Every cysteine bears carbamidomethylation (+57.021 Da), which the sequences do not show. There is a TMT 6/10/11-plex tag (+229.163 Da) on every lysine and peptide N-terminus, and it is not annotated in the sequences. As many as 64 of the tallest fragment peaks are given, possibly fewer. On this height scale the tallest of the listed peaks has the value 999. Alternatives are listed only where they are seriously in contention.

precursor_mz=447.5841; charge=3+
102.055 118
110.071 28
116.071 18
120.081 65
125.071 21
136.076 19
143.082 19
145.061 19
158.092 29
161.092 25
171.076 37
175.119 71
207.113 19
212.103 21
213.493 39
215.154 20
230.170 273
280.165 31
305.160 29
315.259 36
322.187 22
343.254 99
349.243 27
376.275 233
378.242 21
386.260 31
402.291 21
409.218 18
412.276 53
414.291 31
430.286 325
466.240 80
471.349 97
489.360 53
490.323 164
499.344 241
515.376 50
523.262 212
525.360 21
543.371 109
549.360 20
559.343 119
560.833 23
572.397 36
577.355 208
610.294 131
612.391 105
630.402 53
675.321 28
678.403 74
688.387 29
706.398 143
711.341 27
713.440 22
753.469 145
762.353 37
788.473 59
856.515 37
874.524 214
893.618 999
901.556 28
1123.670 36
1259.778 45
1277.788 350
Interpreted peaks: 175.12 (y1 +R) | 322.19 (y2 +F) | 409.22 (y3 +S) | 466.24 (y4 +G) | 523.26 (y5 +G) | 610.29 (y6 +S) | 711.34 (y7 +T) | 343.25 (b1 +I) | 430.29 (b2 +S) | 543.37 (b3 +I) | 630.40 (b4 +S) | 158.09 (y1-NH3) | 305.16 (y2-NH3) | 412.28 (b2-H2O) | 525.36 (b3-H2O) | 612.39 (b4-H2O) | 713.44 (b5-H2O) | 315.26 (a1) | 402.29 (a2) | 515.38 (a3) | 120.08 (imm(F)) | 230.17 (whole tag)
Sequences that fit: {"ISISTSGGSFR": "99%"}
Modifications: only the fixed ones
Molecular formula: C55[13C]4H98N15[15N]O19
Theoretical neutral mass: 1339.7299 Da
Error: +0.4 ppm
Share of listed intensity explained: 32%
Cleavages seen: 10 of 10
Protein: Keratin, type II cytoskeletal 5 (KRT5, P13647)
Taxon: Homo sapiens
Neutral mass: 1339.730 Da
Residues the ladder does not order: none

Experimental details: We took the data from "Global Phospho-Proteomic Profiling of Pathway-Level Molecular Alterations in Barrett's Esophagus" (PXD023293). Derived from Homo sapiens. Biopsies lysed in 8 M urea, homogenized, reduced/alkylated, trypsin digested, TMT-11plex labelled and pooled; offline reverse-phase fractionation (discovery cohort); TiO2 phosphopeptide enrichment; Easy nLC 1200 nanoflow LC on Q Exactive HF-X, HCD; MaxQuant search. Sample details: material: esophageal biopsy; multiplexed: Barrett's esophagus, paired adjacent normal and non-Barrett's control biopsies. Protease for the digest: trypsin. MS/MS acquired on Q Exactive HF-X. The peak lists were processed by MaxQuant, which moves fragments of known charge to their 1+ m/z.